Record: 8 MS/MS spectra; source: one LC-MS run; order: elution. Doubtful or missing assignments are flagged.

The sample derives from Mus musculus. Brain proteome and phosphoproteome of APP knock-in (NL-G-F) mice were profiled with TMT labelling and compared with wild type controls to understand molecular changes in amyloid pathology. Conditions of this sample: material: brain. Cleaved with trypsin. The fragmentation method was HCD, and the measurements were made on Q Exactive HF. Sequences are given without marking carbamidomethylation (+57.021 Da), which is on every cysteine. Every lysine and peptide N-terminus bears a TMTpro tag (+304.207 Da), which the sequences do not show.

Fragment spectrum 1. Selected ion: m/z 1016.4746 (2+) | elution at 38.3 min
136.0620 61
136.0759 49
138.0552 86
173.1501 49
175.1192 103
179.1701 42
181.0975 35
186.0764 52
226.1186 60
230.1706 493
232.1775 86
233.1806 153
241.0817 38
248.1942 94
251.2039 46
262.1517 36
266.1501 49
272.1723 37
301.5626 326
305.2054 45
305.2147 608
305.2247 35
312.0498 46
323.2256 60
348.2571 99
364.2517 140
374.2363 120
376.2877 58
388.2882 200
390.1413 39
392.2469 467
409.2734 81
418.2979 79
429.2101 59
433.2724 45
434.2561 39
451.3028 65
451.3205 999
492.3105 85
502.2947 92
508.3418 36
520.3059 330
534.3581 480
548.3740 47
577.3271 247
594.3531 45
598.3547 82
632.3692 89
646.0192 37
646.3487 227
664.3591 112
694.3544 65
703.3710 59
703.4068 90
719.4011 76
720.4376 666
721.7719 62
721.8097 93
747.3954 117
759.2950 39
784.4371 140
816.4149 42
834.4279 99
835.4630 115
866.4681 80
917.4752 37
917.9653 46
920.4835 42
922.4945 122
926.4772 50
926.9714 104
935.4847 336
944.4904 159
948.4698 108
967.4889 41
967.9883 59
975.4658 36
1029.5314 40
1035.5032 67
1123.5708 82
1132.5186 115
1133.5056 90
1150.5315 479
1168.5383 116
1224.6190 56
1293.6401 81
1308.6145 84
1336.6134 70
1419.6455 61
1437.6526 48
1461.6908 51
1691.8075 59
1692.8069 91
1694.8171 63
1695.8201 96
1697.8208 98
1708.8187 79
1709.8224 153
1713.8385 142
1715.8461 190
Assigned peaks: y1 at 451.32, y2 at 598.35, y3 at 784.44, b1 at 392.25, b2 at 520.31, b3 at 577.33, b4 at 664.36, y2-CH4SO at 534.36, y3-CH4SO at 720.44, y4-CH4SO at 835.46, y5-CH4SO at 922.49, y7-CH4SO at 1123.57, b2-H2O at 502.29, b4-H2O at 646.35, b5-H3PO4 at 747.40, b6-H3PO4 at 834.43, b7-H3PO4 at 948.47, b8-H3PO4 at 1035.50, b9-H3PO4 at 1150.53, b10-H3PO4 at 1336.61, a1 at 364.25, a2 at 492.31, p-H3PO4++ at 967.49, cleaved tag at 305.21, p-H3PO4++ 13C at 967.99
Interpretation: SQGST(+79.97)SNSDWM(+15.99)K
Est. probability: 40%
Other candidates: SQGSTS(+79.97)NSDWM(+15.99)K, probability 35%; SQGSTSNS(+79.97)DWM(+15.99)K, probability 20%

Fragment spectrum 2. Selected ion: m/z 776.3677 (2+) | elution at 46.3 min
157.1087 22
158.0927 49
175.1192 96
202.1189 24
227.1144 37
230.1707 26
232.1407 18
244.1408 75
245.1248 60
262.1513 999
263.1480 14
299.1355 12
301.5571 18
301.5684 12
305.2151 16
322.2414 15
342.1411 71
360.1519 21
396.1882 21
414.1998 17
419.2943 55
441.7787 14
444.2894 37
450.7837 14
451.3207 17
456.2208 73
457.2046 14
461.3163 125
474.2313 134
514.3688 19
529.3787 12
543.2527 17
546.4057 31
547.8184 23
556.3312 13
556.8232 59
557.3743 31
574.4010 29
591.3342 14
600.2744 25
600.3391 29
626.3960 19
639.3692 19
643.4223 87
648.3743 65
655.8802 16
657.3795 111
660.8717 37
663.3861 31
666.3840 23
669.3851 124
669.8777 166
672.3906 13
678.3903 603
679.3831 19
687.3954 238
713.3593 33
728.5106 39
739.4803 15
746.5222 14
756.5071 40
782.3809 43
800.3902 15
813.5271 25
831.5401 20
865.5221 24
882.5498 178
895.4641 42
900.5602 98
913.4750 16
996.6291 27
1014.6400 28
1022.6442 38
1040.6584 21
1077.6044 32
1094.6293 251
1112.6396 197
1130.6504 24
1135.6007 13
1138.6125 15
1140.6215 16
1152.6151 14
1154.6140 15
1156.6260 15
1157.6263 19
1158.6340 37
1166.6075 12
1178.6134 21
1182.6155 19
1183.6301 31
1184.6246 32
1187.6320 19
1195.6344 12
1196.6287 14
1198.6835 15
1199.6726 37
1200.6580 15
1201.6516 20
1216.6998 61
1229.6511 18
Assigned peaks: y1 at 175.12, y2 at 262.15, y4 at 474.23, b1 at 461.32, b2 at 574.40, y1-H2O at 157.11, y1-NH3 at 158.09, y2-H2O at 244.14, y2-NH3 at 245.12, y3-NH3 at 360.15, y4-H2O at 456.22, y4-NH3 at 457.20, y5-H3PO4 at 543.25, y6-H3PO4 at 600.27, y7-H3PO4 at 713.36, b2-NH3 at 557.37, b3-H3PO4 at 643.42, b4-H3PO4 at 756.51, b5-H3PO4 at 813.53, a2 at 546.41, cleaved tag at 305.22
Interpretation: RLS(+79.97)LGS(+79.97)PDSR
Est. probability: 98%
Intensity explained: 35%; Bond coverage: 5 of 9

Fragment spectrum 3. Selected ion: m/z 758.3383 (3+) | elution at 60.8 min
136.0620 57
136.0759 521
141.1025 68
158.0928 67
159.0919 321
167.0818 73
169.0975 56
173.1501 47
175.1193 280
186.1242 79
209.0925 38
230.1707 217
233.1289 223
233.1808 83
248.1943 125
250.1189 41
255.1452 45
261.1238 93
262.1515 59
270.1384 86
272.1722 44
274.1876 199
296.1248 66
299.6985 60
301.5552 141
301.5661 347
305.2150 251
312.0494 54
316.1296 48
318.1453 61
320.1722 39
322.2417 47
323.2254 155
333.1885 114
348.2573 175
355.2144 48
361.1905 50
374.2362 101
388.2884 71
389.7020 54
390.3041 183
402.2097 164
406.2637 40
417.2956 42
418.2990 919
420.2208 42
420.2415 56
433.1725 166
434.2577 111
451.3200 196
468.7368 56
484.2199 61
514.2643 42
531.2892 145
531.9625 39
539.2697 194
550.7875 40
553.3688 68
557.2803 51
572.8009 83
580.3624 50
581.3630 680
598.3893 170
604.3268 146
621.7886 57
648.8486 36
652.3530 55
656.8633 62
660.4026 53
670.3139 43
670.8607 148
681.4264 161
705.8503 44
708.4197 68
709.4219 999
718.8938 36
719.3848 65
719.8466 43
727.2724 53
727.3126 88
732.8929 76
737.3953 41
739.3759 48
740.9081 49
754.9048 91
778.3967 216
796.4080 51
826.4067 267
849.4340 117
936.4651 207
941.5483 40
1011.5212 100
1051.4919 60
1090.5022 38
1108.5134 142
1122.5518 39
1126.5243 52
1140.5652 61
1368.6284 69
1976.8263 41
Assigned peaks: y1 at 175.12, y2 at 262.15, y3 at 333.19, b1 at 418.30, b2 at 581.36, b3 at 709.42, y1-NH3 at 158.09, y4-H3PO4 at 402.21, y5-H3PO4 at 539.27, y5-H3PO4++ at 270.14, y6-H3PO4 at 652.35, y8-H3PO4 at 796.41, y12-H3PO4 at 1126.52, a1 at 390.30, a2 at 553.37, a3 at 681.43, immonium Y at 136.08, cleaved tag at 305.22
Interpretation: LYQPY(+79.97)GDSAGSLHS(+79.97)ASR
Est. probability: 85%
Other candidates: LYQPYGDS(+79.97)AGSLHS(+79.97)ASR, probability 10%; LYQPY(+79.97)GDSAGS(+79.97)LHSASR, probability 5%
Intensity explained: 40%; Bond coverage: 6 of 16

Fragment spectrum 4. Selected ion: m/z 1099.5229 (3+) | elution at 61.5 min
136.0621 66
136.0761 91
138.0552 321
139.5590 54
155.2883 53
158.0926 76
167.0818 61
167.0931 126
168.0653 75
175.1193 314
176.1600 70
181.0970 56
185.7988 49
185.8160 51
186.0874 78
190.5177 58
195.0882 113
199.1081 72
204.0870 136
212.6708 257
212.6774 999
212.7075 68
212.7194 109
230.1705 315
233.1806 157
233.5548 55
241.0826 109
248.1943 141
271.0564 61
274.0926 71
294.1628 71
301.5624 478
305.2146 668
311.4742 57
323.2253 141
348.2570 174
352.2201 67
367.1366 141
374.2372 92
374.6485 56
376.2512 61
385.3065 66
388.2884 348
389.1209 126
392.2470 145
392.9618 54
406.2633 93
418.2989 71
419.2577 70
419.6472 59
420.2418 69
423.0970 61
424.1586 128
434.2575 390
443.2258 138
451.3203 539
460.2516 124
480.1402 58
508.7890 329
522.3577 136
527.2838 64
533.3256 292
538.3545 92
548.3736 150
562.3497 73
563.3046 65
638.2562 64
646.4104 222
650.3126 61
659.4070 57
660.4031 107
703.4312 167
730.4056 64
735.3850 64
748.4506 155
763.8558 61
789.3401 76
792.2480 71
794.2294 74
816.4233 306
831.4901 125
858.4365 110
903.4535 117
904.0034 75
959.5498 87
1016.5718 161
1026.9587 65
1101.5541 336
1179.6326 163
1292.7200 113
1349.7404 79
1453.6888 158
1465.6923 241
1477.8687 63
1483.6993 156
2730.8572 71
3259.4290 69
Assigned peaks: y1 at 175.12, y4 at 460.25, y8 at 816.42, y9 at 903.45, y11 at 1101.55, b1 at 434.26, b2 at 533.33, b3 at 646.41, b4 at 703.43, b5 at 831.49, b6 at 959.55, b7 at 1016.57, b8 at 1179.63, b9 at 1292.72, b10 at 1349.74, b14++ at 858.44, y1-NH3 at 158.09, y4-NH3 at 443.23, y13-H3PO4++ at 650.31, y15-H3PO4 at 1483.70, b11-NH3++ at 735.39, a1 at 406.26, internal HGGD at 367.14, immonium Y at 136.08, cleaved tag at 305.21
Interpretation: EVLGQQGYIGHGGDPSS(+79.97)EPTSPASTPSTR
Est. probability: 75%
Other candidates: EVLGQQGYIGHGGDPS(+79.97)SEPTSPASTPSTR, probability 20%

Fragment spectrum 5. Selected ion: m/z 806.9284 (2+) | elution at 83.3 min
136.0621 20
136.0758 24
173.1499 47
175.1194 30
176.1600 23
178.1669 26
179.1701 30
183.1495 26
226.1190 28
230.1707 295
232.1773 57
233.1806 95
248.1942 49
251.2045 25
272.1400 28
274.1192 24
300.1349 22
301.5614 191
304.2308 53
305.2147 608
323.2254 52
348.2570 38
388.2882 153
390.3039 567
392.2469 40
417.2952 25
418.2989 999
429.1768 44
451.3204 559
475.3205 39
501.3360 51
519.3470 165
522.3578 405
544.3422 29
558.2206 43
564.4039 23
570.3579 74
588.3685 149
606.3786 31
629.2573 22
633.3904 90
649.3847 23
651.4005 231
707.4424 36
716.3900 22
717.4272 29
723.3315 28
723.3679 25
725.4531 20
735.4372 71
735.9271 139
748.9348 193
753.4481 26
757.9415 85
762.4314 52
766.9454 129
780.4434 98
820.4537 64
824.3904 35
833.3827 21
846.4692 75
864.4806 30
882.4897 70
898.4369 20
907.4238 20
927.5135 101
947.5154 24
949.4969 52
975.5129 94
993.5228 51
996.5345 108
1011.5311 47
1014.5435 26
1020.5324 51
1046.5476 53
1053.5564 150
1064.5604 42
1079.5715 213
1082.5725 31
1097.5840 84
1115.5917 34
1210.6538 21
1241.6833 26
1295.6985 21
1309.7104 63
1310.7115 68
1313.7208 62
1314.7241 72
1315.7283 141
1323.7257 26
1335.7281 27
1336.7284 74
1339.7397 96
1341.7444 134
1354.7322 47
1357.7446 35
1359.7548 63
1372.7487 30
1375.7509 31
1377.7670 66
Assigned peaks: y1 at 451.32, y2 at 522.36, y3 at 651.40, y4 at 780.44, y5 at 927.51, b1 at 418.30, b2 at 519.35, y3-H2O at 633.39, y4-H2O at 762.43, y6-H3PO4 at 996.53, y7-H3PO4 at 1097.58, b2-H2O at 501.34, b3-H3PO4 at 588.37, b4-H3PO4 at 735.44, b5-H3PO4 at 864.48, b6-H3PO4 at 993.52, b7-H3PO4 at 1064.56, a1 at 390.30, p-H3PO4++ at 757.94, cleaved tag at 305.21
Interpretation: ITS(+79.97)FEEAK
Est. probability: 95%
Intensity explained: 50%; Bond coverage: 7 of 7

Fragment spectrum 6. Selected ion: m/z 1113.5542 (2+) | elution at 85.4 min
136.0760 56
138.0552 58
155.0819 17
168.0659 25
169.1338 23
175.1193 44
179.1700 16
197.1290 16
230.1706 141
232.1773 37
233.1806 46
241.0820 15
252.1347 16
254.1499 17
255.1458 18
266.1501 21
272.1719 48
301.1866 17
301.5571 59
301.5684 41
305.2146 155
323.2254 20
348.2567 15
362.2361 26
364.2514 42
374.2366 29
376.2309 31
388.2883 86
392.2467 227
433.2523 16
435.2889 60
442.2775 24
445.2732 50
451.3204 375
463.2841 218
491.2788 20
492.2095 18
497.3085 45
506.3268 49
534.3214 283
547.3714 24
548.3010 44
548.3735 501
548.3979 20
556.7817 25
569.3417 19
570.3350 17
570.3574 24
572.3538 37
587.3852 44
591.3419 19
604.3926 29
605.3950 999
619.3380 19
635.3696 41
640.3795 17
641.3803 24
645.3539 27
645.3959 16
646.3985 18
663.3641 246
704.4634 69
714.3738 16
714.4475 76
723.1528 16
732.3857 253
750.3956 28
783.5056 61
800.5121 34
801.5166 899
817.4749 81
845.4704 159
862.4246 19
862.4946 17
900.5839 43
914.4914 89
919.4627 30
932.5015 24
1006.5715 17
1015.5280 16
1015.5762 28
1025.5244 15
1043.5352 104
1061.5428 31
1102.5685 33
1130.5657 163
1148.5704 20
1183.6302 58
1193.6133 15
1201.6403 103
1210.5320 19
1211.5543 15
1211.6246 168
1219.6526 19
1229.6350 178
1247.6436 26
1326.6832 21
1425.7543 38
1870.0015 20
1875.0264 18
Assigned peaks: y1 at 451.32, y2 at 548.37, y3 at 605.40, y4 at 704.46, y5 at 801.52, y6 at 900.58, b1 at 392.25, b2 at 463.28, b3 at 534.32, b4 at 663.36, b5 at 750.40, y3-H2O at 587.39, b2-H2O at 445.27, b4-H2O at 645.35, b5-H2O at 732.39, b6-H2O at 845.47, b7-H3PO4 at 932.50, b8-H3PO4 at 1061.54, a1 at 364.25, a2 at 435.29, a3 at 506.33, a4 at 635.37, internal GP at 155.08, internal VP-CO at 169.13, internal VP at 197.13, internal PVG at 254.15, cleaved tag at 305.21
Interpretation: SAAESIS(+79.97)ES(+79.97)VPVGPK
Est. probability: 80%
Other candidates: SAAES(+79.97)ISES(+79.97)VPVGPK, probability 20%

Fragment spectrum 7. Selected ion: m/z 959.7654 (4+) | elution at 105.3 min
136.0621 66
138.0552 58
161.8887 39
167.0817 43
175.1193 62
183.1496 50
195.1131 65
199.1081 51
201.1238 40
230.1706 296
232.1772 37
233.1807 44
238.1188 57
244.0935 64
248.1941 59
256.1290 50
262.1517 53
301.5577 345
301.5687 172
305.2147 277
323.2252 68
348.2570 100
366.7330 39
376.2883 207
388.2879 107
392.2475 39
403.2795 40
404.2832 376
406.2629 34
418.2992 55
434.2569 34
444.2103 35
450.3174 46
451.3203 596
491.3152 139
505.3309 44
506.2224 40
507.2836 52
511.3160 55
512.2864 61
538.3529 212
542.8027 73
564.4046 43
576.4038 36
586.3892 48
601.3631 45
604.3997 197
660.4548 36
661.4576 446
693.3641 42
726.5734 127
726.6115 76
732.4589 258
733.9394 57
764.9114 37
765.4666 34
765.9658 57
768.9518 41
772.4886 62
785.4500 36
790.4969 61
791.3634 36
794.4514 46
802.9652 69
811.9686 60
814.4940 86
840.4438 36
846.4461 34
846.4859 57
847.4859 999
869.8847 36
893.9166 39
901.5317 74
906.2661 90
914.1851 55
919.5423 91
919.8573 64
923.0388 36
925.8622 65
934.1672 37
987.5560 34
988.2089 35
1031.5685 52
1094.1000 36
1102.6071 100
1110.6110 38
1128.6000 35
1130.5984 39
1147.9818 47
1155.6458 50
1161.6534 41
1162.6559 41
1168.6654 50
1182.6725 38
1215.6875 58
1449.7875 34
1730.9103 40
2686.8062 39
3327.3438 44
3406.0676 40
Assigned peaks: y1 at 451.32, y2 at 564.40, y3 at 661.46, y4 at 790.50, y5 at 919.54, y7++ at 733.94, b1 at 404.28, b2 at 491.32, b3 at 604.40, b4 at 732.46, b5 at 847.49, b7 at 1031.57, b8 at 1102.61, b9 at 1215.69, y4-H2O at 772.49, y5-H2O at 901.53, y9-H3PO4++ at 811.97, b3-H2O at 586.39, a1 at 376.29, a3 at 576.40, internal SL at 201.12, internal PSA-H2O at 238.12, internal QD at 244.09, internal PSA at 256.13, internal SLQD at 444.21, cleaved tag at 305.21
Interpretation: VSLQDPSALATS(+79.97)KESS(+79.97)KDEEPLK
Est. probability: 35%
Other candidates: VSLQDPSALAT(+79.97)SKESS(+79.97)KDEEPLK, probability 25%; VSLQDPSALATS(+79.97)KES(+79.97)SKDEEPLK, probability 15%; VSLQDPSALAT(+79.97)SKES(+79.97)SKDEEPLK, probability 10%

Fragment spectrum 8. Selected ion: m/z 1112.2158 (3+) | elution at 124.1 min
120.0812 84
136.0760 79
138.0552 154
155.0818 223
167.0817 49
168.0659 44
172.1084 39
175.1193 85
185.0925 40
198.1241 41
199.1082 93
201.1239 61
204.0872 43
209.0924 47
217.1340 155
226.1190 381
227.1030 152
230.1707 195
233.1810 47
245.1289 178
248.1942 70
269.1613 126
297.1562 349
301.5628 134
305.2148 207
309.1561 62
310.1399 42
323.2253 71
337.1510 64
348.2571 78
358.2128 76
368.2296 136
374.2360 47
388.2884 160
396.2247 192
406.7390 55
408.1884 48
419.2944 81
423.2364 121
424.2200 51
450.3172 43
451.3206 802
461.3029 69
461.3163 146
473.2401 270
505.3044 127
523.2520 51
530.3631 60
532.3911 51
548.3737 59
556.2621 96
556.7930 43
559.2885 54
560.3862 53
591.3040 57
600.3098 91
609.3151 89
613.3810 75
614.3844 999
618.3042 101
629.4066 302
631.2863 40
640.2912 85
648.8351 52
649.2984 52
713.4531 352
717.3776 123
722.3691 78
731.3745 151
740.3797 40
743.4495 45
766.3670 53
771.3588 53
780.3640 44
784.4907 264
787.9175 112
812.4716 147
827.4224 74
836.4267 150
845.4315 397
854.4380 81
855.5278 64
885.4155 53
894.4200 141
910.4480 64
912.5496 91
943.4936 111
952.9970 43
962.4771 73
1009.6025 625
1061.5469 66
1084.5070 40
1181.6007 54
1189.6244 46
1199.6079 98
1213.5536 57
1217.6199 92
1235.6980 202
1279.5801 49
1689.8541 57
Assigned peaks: y1 at 451.32, y2 at 614.38, y3 at 713.45, y4 at 784.49, y5 at 855.53, y6 at 912.55, y7 at 1009.60, y7++ at 505.30, y9 at 1235.70, b1 at 461.32, b2 at 560.39, b3-H3PO4 at 629.41, b5-H3PO4 at 743.45, b6-H2O at 910.45, b13-H3PO4++ at 780.36, b15-H3PO4++ at 894.42, a2 at 532.39, internal PGA at 226.12, internal PGAA at 297.16, internal PFL at 358.21, internal PGAAV at 396.22, internal PFLD at 473.24, internal PEPGAA at 523.25, internal PGAAVY at 559.29, immonium F at 120.08, immonium Y at 136.08, cleaved tag at 305.21
Interpretation: RVS(+79.97)GGSGSSSS(+79.97)PFLDLTPEPGAAVYK
Est. probability: 30%
Other candidates: RVS(+79.97)GGS(+79.97)GSSSSPFLDLTPEPGAAVYK, probability 10%; RVS(+79.97)GGSGSSS(+79.97)SPFLDLTPEPGAAVYK, probability 10%; RVS(+79.97)GGSGSSSSPFLDLT(+79.97)PEPGAAVYK, probability 5%